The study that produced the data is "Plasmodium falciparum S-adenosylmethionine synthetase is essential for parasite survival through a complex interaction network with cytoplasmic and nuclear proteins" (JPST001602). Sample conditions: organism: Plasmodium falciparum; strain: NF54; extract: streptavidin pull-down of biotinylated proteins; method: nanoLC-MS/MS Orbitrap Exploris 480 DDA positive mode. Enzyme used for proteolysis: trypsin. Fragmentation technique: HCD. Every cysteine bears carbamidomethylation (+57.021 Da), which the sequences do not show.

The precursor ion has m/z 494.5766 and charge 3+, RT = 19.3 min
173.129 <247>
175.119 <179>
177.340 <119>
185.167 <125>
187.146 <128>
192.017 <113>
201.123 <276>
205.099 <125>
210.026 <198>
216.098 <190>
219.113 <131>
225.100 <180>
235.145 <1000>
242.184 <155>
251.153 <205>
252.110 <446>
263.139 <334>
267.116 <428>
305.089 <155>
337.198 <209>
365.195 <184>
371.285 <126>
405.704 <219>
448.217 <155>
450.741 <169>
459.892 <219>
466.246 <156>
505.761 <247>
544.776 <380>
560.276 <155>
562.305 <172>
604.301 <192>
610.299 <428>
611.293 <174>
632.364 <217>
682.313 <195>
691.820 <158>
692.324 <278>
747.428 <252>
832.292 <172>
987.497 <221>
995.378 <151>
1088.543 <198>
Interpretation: VYMTSHMDELKK
Confidence in the match: 99%
PTMs: none | Explained intensity: 32% | Backbone bonds with an ion: 6 of 11 | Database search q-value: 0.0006 | Stretches of unproven order: H6-M7, D8-K12
Ion assignments: a_2 235.15, y_10^2+ 610.30, y_9^2+ 544.78, b_2 263.14, y_8 987.50, y_5 632.36, y_9 1088.54, y_7^2+ 450.74, y_11^2+ 691.82